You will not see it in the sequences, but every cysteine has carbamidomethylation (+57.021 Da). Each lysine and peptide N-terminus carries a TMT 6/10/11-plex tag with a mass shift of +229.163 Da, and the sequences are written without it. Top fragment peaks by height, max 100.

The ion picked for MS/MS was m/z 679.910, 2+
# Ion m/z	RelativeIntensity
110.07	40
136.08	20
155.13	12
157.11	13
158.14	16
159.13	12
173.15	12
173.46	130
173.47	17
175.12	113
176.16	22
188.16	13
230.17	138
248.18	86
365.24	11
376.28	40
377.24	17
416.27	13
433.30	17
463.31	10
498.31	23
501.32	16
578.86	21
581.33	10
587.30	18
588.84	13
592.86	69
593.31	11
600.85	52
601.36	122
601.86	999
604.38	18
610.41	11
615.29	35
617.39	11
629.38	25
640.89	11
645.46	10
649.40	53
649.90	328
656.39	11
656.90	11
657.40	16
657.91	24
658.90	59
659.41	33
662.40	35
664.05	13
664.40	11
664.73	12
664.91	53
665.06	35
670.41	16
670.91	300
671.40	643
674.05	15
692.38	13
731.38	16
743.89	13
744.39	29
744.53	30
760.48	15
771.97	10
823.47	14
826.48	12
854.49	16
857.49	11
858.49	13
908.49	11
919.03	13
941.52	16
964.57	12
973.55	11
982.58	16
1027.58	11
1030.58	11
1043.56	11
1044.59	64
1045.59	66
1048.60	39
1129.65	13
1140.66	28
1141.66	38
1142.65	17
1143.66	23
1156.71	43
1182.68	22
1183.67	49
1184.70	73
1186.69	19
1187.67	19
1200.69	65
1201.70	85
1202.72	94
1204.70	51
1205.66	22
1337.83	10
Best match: unknown
Precursor neutral mass: 1357.805 Da

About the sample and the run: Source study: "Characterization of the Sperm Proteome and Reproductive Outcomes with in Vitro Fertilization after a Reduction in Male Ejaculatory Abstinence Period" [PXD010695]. The material is from Homo sapiens. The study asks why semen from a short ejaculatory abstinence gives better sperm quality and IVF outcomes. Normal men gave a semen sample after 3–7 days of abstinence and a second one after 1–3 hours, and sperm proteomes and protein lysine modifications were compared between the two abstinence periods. Experimental condition: material: sperm from semen; clinical group: normal. Enzymatic digestion was performed using trypsin. Fragmentation was carried out by HCD, with Orbitrap Fusion as the instrument.